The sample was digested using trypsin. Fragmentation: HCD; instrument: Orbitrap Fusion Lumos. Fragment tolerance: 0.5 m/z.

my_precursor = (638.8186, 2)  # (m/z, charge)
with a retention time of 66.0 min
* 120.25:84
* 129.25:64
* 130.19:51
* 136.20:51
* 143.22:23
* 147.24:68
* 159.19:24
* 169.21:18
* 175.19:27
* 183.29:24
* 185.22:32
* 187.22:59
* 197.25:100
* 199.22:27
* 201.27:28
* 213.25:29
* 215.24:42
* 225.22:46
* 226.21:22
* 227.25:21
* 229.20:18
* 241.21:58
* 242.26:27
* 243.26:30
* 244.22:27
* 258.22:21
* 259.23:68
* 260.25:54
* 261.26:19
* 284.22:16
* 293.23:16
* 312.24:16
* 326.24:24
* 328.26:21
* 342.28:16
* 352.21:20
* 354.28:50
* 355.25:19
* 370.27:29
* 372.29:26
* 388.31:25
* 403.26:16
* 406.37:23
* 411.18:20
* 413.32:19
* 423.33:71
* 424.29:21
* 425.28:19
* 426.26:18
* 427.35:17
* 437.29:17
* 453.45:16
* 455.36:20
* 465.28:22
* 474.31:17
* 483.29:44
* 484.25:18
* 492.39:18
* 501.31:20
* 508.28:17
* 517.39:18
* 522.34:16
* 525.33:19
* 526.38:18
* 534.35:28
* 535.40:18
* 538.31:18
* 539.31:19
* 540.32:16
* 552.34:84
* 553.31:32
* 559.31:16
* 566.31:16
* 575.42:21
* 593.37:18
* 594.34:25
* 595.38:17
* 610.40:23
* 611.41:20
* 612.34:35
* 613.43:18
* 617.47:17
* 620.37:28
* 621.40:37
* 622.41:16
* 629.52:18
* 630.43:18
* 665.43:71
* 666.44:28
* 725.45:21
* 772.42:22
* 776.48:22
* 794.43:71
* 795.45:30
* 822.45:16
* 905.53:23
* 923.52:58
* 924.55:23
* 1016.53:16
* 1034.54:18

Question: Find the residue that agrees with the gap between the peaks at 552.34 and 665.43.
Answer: Measured gap 113.09 versus residue mass 113.08: a match to leucine or isoleucine (L/I).

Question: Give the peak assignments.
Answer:
147.24	y1+
423.33	y3+
552.34	y4+
665.43	y5+
794.43	y6+
923.52	y7+
225.22	b2+
354.28	b3+
483.29	b4+
612.34	b5+
725.45	b6+
129.25	y1-H2O+
243.26	y2-NH3+
534.35	y4-H2O+
776.48	y6-H2O+
905.53	y7-H2O+
1034.54	y8-H2O+
465.28	b4-H2O+
594.34	b5-H2O+
197.25	a2+
326.24	a3+
136.20	immonium Y
424.29	y3+ M+1
484.25	b4+ M+1
553.31	y4+ M+1
613.43	b5+ M+1
666.44	y5+ M+1
795.45	y6+ M+1
924.55	y7+ M+1

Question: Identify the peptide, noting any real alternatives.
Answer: [Gln->pyro-Glu]-QLEEEIEYLK, probability 0.99

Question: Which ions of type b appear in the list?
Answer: b2, b3, b4, b5 and b6.